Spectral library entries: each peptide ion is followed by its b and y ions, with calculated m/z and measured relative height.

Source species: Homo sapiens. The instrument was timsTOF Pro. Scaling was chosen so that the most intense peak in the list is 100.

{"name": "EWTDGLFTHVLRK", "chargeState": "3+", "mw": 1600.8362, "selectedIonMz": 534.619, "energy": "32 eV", "mz": [416.298,450.774,515.366,535.827,544.246,589.225,593.341,643.864,652.425,736.904,753.473,900.541,1013.625,1070.647,1087.484], "intensity": [37.0,54.9,55.6,80.2,5.6,31.5,100.0,64.8,94.4,73.4,43.2,57.4,42.0,54.9,5.6], "ion": ["y3+","y7++","y4+","y9++","b9++","b5+","y10++","y11++","y5+","y12++","y6+","y7+","y8+","y9+","b9+"]}

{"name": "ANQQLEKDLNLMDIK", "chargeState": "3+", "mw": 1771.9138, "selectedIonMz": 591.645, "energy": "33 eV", "mz": [260.197,375.224,506.264,619.348,634.336,666.366,730.395,733.391,812.426,846.475,851.446,927.453,961.502], "intensity": [50.7,65.2,44.9,28.3,56.5,48.6,100.0,39.1,42.7,31.2,51.5,50.0,16.7], "ion": ["y2+","y3+","y4+","y5+","b11++","y11++","y12++","y6+","b7+","y7+","y14++","b8+","y8+"]}

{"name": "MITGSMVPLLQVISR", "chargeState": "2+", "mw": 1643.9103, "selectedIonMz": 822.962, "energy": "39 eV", "mz": [245.132,346.180,375.235,403.201,474.303,602.362,621.273,715.446,720.342,925.583,1024.651,1155.692,1242.724,1299.745,1400.793], "intensity": [43.2,34.2,51.1,52.1,38.4,32.6,45.3,29.5,33.2,100.0,62.6,15.8,27.4,25.3,20.5], "ion": ["b2+","b3+","y3+","b4+","y4+","y5+","b6+","y6+","b7+","y8+","y9+","y10+","y11+","y12+","y13+"]}

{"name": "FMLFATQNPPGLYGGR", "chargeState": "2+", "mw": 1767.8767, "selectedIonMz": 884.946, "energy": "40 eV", "mz": [539.269,565.309,610.306,719.383,816.436,930.479,953.455,1058.538,1159.585,1230.623,1317.666,1377.691,1490.775], "intensity": [83.3,77.4,100.0,81.0,97.6,77.4,90.5,52.4,61.9,59.5,35.7,33.3,13.1], "ion": ["b4+","y5+","b5+","y7+","y8+","y9+","b8+","y10+","y11+","y12+","b12+","y13+","y14+"]}

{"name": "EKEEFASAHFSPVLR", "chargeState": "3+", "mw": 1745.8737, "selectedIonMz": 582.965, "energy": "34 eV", "mz": [387.187,387.271,428.245,484.324,515.235,542.799,571.356,680.854,718.425,745.375,855.484,892.405,926.521,1013.553,1084.590,1263.564], "intensity": [99.3,63.2,100.0,43.8,86.8,43.1,22.9,84.7,94.4,25.7,33.3,70.1,7.6,32.6,53.5,35.4], "ion": ["b3+","y3+","y7++","y4+","b9++","y10++","y5+","y12++","y6+","y13++","y7+","b8+","y8+","y9+","y10+","b11+"]}

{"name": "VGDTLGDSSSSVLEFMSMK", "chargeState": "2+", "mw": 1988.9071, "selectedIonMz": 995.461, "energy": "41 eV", "mz": [278.153,373.172,643.294,658.304,745.336,772.337,832.368,984.489,1071.521,1105.501], "intensity": [52.9,30.6,49.6,90.9,81.0,18.2,76.0,100.0,27.3,47.9], "ion": ["y2+","b4+","y5+","b7+","b8+","y6+","b9+","y8+","y9+","b12+"]}

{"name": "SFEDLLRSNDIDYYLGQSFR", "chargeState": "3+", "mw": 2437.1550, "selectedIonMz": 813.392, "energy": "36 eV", "mz": [517.259,589.278,645.820,707.383,870.447,1015.479,1033.510,1148.537,1177.548], "intensity": [50.8,47.7,38.5,55.9,49.2,33.8,100.0,58.4,42.6], "ion": ["y8++","b10++","b11++","y6+","y7+","b17++","y8+","y9+","b10+"]}

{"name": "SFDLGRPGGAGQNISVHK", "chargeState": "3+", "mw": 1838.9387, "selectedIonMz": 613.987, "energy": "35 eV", "mz": [676.341,689.371,697.399,745.913,803.426,1067.559], "intensity": [24.5,92.9,29.6,92.9,100.0,59.2], "ion": ["b6+","y14++","y6+","y15++","y16++","y11+"]}

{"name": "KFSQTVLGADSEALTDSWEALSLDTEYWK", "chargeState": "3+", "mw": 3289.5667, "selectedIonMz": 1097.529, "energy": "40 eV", "mz": [577.790,625.298,724.375,726.346,770.870,774.899,804.461,841.373,875.928,954.457,968.968,1041.489,1069.008,1125.550,1180.034,1225.608,1225.610,1508.209], "intensity": [72.7,38.5,30.8,38.5,58.7,84.6,86.0,57.3,100.0,21.0,37.8,31.5,54.5,62.9,6.3,39.9,36.4,6.3], "ion": ["y9++","y4+","b14++","y5+","y12++","b15++","b7+","y6+","b17++","y7+","b18++","y8+","b20++","b21++","y20++","b23++","y10+","y27++"]}

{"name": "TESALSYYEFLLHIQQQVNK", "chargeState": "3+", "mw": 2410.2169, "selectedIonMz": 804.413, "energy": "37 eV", "mz": [231.098,389.167,502.251,589.283,616.341,744.400,830.446,911.978,955.494,994.543,1012.036,1026.507,1091.071,1107.627], "intensity": [100.0,53.6,55.9,66.2,50.4,62.2,72.5,47.2,88.2,25.2,71.6,49.6,77.9,29.1], "ion": ["b2+","b4+","b5+","b6+","y5+","y6+","y13++","y14++","y15++","y8+","y16++","b17++","y18++","y9+"]}

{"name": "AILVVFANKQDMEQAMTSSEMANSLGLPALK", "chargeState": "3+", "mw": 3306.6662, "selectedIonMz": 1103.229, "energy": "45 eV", "mz": [260.197,298.213,397.281,428.287,496.349,541.371,598.392,600.343,643.418,665.863,711.476,730.384,759.895,794.414,798.508,829.932,860.934,895.452,912.551,945.976,983.588,1097.530,1114.629,1243.672,1299.106,1330.703,1330.719,1417.736,1459.761,1518.783,1587.820], "intensity": [61.5,52.2,100.0,66.5,41.0,75.8,47.2,28.0,44.7,22.4,41.6,87.6,62.1,46.6,34.8,54.1,37.9,27.3,41.0,56.5,38.5,59.0,31.1,29.8,49.7,23.0,52.2,23.6,28.6,14.9,51.6], "ion": ["y2+","b3+","b4+","y4+","b5+","y5+","y6+","b11++","b6+","b12++","y7+","b13++","y15++","b14++","y8+","b15++","y17++","b16++","y9+","b17++","y10+","b20++","y11+","y12+","b24++","y13+","b12+","y14+","b13+","y15+","b14+"]}